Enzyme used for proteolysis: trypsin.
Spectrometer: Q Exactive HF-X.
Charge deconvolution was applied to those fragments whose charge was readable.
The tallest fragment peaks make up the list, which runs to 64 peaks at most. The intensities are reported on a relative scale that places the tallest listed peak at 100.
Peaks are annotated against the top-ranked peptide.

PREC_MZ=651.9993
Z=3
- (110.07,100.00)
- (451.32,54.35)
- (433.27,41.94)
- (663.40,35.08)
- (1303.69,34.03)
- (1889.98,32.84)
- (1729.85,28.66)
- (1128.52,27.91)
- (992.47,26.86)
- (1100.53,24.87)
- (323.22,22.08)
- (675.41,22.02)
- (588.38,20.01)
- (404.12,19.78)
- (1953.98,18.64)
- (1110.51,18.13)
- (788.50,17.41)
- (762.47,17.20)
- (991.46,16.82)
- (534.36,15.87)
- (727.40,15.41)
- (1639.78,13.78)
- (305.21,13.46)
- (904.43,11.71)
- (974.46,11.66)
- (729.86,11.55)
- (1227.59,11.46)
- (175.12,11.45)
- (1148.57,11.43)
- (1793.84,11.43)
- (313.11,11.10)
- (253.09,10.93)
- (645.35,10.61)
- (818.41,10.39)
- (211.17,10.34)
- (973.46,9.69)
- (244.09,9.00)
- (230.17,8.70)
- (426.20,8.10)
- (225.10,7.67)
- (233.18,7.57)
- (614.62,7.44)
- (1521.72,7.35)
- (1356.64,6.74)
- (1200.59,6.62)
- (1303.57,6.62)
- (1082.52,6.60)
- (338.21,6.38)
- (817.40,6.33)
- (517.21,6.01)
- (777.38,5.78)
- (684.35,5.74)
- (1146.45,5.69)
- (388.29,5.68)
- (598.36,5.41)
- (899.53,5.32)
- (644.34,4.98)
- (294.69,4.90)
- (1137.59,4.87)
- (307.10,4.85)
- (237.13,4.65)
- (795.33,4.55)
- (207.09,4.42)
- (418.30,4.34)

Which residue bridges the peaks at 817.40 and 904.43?
The separation is 87.03, consistent with serine (S) at residue mass 87.03.

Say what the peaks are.
451.32 -> y1 +K[TMTpro], 598.36 -> y2 +M[Oxidation], 727.40 -> y3 +E, 1137.59 -> y7, 1521.72 -> y11, 433.27 -> b1 +[TMTpro]-Q, 645.35 -> b3 +PD, 817.40 -> b5 +GD, 904.43 -> b6 +S, 991.46 -> b7 +S, 1128.52 -> b8 +H, 1227.59 -> b9 +V, 1356.64 -> b10 +E, 534.36 -> y2-CH4SO, 663.40 -> y3-CH4SO, 762.47 -> y4-CH4SO, 899.53 -> y5-CH4SO, 973.46 -> b7-H2O, 1110.51 -> b8-H2O, 1100.53 -> a8, 1953.98 -> p, 110.07 -> imm H, 305.21 -> cleaved tag, 974.46 -> b7-H2O M+1

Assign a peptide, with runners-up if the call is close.
[TMTpro]-QPDGDSSHVEM[Oxidation]K[TMTpro] [very high]